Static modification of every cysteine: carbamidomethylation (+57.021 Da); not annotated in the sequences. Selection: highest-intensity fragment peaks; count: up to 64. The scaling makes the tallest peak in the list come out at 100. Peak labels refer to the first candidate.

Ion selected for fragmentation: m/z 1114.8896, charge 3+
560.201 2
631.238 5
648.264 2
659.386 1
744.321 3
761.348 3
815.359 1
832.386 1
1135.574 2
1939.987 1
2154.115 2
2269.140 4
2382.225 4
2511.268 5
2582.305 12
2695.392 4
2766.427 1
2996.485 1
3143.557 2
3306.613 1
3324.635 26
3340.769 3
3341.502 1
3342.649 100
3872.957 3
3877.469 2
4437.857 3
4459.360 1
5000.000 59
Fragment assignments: 560.20 is b5-17; 631.24 is b6-17; 648.26 is b6; 659.39 is y11^2; 744.32 is b7-17; 761.35 is b7; 815.36 is b8-17; 832.39 is b8; 1939.99 is y16; 2154.12 is y18; 2269.14 is y19; 2382.23 is y20; 2511.27 is y21; 2582.31 is y22; 2695.39 is y23; 2766.43 is y24; 2996.49 is y26; 3143.56 is y27; 3342.65 is parent
Putative IDs:
1. QAFDDAIAELDTLNEESYKDSTLIMQLLR	45%
2. QAFDDAIAELDTLNEDTYKDSTLIMQLLR	45%
Precursor neutral mass: 3341.647 Da

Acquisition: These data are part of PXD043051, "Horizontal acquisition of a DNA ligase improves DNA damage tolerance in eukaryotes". The sample was obtained from Adineta vaga. The sample: material: whole animal soluble protein extract. The protease here was trypsin. Note that the instrument was timsTOF Pro.